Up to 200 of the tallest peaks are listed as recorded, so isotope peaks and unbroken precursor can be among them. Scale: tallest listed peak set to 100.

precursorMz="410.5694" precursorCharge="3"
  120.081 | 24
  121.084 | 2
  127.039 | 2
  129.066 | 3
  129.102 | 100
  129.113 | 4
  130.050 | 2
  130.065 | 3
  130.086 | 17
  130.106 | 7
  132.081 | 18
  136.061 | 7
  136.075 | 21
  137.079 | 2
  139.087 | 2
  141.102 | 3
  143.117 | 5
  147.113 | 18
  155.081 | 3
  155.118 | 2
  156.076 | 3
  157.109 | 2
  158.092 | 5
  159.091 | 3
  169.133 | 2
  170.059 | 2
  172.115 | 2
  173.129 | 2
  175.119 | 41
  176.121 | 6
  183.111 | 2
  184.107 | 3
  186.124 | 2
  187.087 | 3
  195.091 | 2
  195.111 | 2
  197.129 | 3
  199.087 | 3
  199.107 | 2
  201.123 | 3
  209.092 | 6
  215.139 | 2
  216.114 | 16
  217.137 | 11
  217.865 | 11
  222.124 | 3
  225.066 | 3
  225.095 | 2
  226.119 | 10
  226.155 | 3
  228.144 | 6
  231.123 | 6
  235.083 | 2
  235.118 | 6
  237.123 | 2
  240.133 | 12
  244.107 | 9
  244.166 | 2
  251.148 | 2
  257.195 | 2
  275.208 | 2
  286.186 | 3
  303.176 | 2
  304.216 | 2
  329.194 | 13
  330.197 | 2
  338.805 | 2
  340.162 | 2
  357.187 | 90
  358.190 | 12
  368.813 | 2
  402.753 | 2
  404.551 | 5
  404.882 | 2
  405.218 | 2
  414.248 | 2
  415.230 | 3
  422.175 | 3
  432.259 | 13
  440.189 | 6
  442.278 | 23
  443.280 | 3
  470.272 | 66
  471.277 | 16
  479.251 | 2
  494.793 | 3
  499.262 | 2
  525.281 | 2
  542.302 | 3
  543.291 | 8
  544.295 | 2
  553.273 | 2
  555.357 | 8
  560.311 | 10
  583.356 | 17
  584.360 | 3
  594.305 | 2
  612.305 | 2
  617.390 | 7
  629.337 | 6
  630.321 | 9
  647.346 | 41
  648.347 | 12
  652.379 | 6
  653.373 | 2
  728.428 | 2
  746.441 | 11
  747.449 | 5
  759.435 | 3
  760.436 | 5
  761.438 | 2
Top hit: RAEILSQEKR, probability 99%
Modified residues: none
Theoretical neutral mass: 1228.6888 Da
Precursor mass error: -2.0 ppm
Explained intensity: 50%
Bond coverage: 7 of 9
Peak assignments: 357.187 -> b3, 470.272 -> b4, 175.119 -> y1, 647.346 -> y5, 442.278 -> a4, 583.356 -> b5, 471.277 -> b4 13C, 329.194 -> a3, 432.259 -> y3, 648.347 -> y5 13C, 358.190 -> b3 13C, 560.311 -> y4, 630.321 -> y5-NH3, 543.291 -> y4-NH3, 555.357 -> a5, 228.144 -> b2, 629.337 -> y5-H2O, 652.379 -> b6-H2O, 176.121 -> y1 13C, 158.092 -> y1-NH3, 760.436 -> y6, 129.113 -> a1, 584.360 -> b5 13C, 286.186 -> y2-NH3, 443.280 -> a4 13C, 201.123 -> LS internal, 542.302 -> y4-H2O, 415.230 -> y3-NH3, 414.248 -> y3-H2O, 157.109 -> y1-H2O, 340.162 -> b3-NH3, 544.295 -> y4-NH3 13C, 761.438 -> y6 13C, 183.111 -> LS-H2O internal, 330.197 -> a3 13C, 173.129 -> LS-CO internal

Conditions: Digested with trypsin. Mass spectrometer Q Exactive, fragmentation HCD.